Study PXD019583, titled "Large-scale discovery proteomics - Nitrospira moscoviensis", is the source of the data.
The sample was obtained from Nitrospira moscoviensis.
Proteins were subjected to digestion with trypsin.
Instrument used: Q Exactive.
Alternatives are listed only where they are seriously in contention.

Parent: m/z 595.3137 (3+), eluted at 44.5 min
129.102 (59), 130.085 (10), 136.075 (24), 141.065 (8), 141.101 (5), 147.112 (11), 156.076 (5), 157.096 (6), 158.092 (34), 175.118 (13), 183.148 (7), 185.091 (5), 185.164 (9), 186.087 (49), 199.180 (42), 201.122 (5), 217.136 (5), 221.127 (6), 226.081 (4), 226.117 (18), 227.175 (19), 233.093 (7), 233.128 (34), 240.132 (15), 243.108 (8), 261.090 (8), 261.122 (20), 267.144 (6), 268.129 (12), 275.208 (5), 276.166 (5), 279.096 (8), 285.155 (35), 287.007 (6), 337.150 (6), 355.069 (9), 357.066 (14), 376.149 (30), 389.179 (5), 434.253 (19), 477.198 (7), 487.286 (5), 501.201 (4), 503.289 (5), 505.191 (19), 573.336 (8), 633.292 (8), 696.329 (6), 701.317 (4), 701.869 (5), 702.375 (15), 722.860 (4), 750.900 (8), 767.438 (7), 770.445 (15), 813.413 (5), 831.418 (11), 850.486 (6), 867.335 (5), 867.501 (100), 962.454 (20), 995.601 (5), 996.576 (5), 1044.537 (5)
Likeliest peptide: NAVPYDEKPPAVASGIR
P(correct): 0.99
Competing matches: none close
PTMs: none
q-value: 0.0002
Protein match: Serine hydroxymethyltransferase (glyA, A0A0K2G6K8)
Protein positions: 348-364
Measured neutral mass: 1782.919 Da
Residues whose order the peaks leave open: N1-A2, Y5-E7, P10-V12, A13-I16
Fragment annotation:
136.08 → immonium Y
158.09 → a2
175.12 → y1
186.09 → b2
267.14 → b3-H2O
268.13 → b3-NH3
285.16 → b3
376.15 → internal PYD
434.25 → y9++
503.29 → y5
505.19 → internal PYDE
701.87 → y13++
770.45 → y8
850.49 → y9-NH3
867.50 → y9
995.60 → y10
Probable co-eluting peptide: LLMEEGANIAK, 2+, precursor 594.82. Ions: y1 147.11, b2 227.18, y6 573.34, y7 702.38, y8 831.42, y9 962.45